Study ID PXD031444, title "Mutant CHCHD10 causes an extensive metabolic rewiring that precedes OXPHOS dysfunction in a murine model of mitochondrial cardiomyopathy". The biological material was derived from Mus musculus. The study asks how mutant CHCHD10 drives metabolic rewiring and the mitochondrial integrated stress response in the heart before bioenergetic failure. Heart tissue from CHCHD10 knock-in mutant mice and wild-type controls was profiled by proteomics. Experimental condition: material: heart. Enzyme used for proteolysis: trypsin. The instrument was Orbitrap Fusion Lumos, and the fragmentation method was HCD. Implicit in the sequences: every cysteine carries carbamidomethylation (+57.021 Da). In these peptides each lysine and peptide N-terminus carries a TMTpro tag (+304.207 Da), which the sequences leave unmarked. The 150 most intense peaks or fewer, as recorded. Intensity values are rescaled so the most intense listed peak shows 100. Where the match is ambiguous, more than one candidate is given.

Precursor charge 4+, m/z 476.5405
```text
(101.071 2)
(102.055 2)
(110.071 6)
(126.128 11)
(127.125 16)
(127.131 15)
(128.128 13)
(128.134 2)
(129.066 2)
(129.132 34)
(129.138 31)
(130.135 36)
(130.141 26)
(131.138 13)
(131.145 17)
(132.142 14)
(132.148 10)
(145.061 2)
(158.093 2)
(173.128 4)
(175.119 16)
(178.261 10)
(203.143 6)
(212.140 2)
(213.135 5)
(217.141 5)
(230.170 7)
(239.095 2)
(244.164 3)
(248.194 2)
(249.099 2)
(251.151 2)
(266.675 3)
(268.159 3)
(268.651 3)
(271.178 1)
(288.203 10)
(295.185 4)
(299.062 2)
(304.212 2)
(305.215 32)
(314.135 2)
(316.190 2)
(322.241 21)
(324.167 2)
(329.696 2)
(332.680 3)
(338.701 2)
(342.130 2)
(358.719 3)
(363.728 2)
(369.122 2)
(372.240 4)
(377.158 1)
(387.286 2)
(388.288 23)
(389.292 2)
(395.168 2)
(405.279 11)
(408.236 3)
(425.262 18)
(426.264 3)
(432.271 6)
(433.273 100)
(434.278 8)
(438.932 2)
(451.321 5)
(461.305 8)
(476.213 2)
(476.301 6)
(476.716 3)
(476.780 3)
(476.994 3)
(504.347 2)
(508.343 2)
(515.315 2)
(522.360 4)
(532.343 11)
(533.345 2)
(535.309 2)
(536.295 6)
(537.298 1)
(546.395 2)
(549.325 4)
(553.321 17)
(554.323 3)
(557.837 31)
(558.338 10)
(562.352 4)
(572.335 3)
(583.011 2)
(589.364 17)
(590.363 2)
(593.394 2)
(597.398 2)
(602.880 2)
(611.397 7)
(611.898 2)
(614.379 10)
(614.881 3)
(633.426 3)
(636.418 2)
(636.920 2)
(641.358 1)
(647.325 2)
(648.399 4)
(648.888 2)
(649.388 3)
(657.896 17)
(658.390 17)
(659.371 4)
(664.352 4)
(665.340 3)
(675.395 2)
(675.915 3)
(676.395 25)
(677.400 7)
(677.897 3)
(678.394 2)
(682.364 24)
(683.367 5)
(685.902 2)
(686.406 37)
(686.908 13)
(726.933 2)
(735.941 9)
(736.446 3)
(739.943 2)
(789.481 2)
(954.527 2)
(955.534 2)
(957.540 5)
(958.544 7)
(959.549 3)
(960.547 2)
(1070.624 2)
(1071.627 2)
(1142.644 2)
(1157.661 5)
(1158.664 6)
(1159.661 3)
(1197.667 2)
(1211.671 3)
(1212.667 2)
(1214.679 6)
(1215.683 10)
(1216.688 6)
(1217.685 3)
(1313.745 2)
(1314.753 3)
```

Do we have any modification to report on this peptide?
No, nothing to report.

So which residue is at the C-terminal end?
R = arginine.

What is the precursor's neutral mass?
The neutral mass is 1902.133 Da, from (m/z − 1.00728) × 4.

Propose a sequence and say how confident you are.
QVGSLKEQHLR
Chance of being right: 99%
Runners-up: nothing close

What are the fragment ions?
ion	m/z
imm(Q)	101.07
imm(E)	102.06
imm(H)	110.07
tag reporter	126.13
tag reporter	127.13
tag reporter	127.13
tag reporter	128.13
tag reporter	128.13
tag reporter	129.13
tag reporter	129.14
tag reporter	130.14
tag reporter	130.14
tag reporter	131.14
tag reporter	131.15
tag reporter	132.14
tag reporter	132.15
int GS	145.06
y1-17	158.09
y1	175.12
y3^2	213.14
int HL	251.15
y4-17^2	268.65
y2-17	271.18
y2	288.20
intact tag	305.22
y5-18^2	332.68
int EQH-18	377.16
int EQH	395.17
a1	405.28
y3-17	408.24
y3	425.26
y3+i	426.26
b1	433.27
b1+i	434.28
y8^3	438.93
a2	504.35
b2-17	515.32
b2	532.34
b2+i	533.35
y4-18	535.31
y4-17	536.30
y4-17+i	537.30
int LK	546.40
y6-17^2	549.33
y4	553.32
y4+i	554.32
y6^2	557.84
y6^2+i	558.34
int KE	562.35
b3-17	572.34
b3	589.36
b3+i	590.36
b6-17^2	602.88
b6^2	611.40
b6^2+i	611.90
y7^2	614.38
y7^2+i	614.88
int SLK	633.43
a4	648.40
y8-18^2	648.89
y8-17^2	649.39
y8^2	657.90
b4-18	658.39
b4-17	659.37
y5-18	664.35
y5-17	665.34
b7^2	675.92
b4	676.40
b4+i	677.40
y5	682.36
y5+i	683.37
y9^2	686.41
y9^2+i	686.91
y10-18^2	726.93
y10^2	735.94
y10^2+i	736.45
b8^2	739.94
b5	789.48

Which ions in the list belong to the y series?
y1, y2, y3, y4, y5, y6, y7, y8, y9 and y10.